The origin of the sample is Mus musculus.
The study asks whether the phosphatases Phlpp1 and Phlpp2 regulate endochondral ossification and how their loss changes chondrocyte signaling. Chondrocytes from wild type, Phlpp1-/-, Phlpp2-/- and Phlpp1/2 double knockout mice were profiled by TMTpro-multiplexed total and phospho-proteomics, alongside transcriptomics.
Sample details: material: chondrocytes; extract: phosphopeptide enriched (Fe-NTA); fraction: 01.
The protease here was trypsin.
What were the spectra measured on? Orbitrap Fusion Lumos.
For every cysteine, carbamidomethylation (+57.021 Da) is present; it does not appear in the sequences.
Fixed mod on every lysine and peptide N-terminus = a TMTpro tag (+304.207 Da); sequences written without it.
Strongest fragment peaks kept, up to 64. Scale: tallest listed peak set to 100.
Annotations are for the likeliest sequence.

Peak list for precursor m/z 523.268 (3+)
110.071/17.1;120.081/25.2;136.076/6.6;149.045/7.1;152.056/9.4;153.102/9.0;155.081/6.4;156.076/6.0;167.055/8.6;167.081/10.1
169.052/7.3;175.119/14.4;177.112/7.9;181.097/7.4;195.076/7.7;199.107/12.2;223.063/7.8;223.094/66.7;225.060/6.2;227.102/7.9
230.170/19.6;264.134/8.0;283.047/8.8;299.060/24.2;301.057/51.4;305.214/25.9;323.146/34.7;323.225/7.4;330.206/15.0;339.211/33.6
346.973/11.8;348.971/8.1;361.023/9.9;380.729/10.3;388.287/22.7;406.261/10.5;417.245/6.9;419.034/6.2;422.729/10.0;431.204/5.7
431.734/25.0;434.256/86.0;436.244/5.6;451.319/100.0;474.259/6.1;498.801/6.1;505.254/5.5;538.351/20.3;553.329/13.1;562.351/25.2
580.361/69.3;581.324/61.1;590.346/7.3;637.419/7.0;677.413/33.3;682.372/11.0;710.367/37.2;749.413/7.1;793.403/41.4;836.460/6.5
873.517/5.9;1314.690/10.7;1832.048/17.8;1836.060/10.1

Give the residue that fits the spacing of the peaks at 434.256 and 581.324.
Between the peaks lies a gap of 147.068, matching phenylalanine (F), for which the residue mass is 147.068.

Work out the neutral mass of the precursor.
Neutral mass: 1566.782 Da; formula: (m/z − 1.00728) × 3.

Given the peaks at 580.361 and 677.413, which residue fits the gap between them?
The peaks are 97.052 apart, matching proline (P) with residue mass 97.053.

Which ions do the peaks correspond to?
y1 (451.32); y2 (580.36); y3 (677.41); y3++ (339.21); b1 (434.26); b2 (581.32); b3 (710.37); y2-H2O (562.35); y3-H2O++ (330.21); y4-H3PO4++ (380.73); b4-H3PO4 (793.40); a1 (406.26); a2 (553.33); a3 (682.37); internal-PE-CO (199.11); internal-PE (227.10); Imm-F (120.08); tag ion (305.21)

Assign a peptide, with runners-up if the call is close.
EFET[Phospho]PEK
Match confidence: 99%